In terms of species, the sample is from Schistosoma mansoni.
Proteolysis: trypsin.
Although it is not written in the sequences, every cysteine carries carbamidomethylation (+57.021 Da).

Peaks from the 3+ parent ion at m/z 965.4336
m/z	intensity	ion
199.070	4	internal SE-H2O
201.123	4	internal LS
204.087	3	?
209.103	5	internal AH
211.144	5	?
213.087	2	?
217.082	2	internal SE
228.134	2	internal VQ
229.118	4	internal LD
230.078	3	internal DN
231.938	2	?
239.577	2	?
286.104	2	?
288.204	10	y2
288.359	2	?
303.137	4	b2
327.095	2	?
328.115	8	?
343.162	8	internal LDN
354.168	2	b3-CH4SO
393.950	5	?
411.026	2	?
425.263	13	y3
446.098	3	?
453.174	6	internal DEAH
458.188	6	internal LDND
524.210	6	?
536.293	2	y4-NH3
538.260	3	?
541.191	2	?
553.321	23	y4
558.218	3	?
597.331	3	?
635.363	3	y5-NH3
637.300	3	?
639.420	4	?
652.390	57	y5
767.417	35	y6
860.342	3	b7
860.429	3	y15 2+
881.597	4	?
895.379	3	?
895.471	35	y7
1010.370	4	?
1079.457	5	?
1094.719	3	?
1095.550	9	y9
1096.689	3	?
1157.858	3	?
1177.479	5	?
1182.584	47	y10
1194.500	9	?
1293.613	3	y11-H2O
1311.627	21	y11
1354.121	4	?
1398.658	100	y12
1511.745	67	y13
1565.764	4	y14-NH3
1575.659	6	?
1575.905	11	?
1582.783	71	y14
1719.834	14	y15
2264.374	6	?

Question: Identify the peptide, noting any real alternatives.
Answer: (+42.01)-M(+15.99)LDNDNVDEAHALSESEAQDVQHLR
Reliability: very high
Close rivals: none in contention